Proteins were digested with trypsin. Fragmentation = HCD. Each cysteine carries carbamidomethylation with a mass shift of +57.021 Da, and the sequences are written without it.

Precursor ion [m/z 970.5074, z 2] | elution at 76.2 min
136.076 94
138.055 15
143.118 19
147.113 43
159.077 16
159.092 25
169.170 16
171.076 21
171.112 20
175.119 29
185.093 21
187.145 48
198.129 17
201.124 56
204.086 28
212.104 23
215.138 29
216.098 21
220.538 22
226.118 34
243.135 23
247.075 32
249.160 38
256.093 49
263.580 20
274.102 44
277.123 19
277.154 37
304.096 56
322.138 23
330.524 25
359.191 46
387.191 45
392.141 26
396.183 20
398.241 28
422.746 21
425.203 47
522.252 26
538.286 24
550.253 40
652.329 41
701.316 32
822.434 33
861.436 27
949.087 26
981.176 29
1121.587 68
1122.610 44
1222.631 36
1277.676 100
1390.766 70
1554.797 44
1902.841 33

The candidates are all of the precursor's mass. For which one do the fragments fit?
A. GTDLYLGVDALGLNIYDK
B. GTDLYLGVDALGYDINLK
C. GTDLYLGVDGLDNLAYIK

GTDLYLGVDALGLNIYDK, listed as A.

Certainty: 0.99
Explained peaks: y12 1277.676, Imm-Y 136.076, y13 1390.766, y10 1121.587, b3-H2O 256.093, y3 425.203, a4 359.191, b4 387.191, b3 274.102, y1 147.113, y5 652.329, b5 550.253, y7 822.434, int LGLN 398.241, y4 538.286, b2 159.077